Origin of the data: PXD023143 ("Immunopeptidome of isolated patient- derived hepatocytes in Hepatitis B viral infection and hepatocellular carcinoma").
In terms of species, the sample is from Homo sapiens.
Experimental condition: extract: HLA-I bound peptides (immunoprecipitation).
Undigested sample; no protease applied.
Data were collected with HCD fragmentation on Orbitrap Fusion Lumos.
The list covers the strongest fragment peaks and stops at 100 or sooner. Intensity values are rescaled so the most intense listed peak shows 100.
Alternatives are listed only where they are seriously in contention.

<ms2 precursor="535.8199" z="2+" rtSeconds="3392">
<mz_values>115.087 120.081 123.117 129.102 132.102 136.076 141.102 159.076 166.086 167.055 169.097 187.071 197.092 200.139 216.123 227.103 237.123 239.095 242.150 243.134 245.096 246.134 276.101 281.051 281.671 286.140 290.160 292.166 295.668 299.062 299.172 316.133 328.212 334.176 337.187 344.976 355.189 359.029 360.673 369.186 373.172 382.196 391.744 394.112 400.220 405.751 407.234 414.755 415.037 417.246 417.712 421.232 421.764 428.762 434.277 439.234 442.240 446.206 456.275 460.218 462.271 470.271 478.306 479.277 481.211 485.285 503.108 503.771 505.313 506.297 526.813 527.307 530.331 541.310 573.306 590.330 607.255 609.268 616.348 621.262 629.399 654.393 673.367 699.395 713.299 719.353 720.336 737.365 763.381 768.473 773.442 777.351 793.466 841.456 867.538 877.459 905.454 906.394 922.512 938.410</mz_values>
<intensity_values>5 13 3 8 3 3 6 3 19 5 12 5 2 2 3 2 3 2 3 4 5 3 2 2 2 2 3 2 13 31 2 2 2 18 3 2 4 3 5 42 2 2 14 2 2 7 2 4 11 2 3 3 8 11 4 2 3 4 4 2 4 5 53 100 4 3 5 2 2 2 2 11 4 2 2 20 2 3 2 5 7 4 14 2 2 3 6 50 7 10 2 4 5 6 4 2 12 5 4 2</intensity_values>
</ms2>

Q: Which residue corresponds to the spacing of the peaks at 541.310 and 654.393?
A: Spacing 113.083 -> leucine or isoleucine (L/I), residue mass 113.084.

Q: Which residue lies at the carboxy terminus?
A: The residue is leucine or isoleucine (L/I).

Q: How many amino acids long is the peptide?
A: 9 residues long.

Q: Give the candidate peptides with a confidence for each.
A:
- DAVRVLREI - confident, 99%

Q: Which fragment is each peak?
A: 132.102 y1 | 417.246 y3 | 530.331 y4 | 629.399 y5 | 478.306 y8²⁺ | 187.071 b2 | 286.140 b3 | 442.240 b4 | 541.310 b5 | 654.393 b6 | 405.751 b7²⁺ | 470.271 b8²⁺ | 243.134 y2-H2O | 400.220 y3-NH3 | 768.473 y6-NH3 | 867.538 y7-NH3 | 434.277 y7-NH3²⁺ | 793.466 b7-NH3 | 922.512 b8-NH3 | 159.076 a2 | 526.813 precursor-H2O²⁺ | 527.307 precursor-NH3²⁺
Probably mixed in: KYGIQM[+15.9949]PAF/2 at m/z 535.77, with 166.086 y1 | 237.123 y2 | 292.166 b2 | 334.176 y3 | 462.271 b4 | 481.211 y4 | 590.330 b5 | 609.268 y5 | 737.365 b6 | 905.454 b8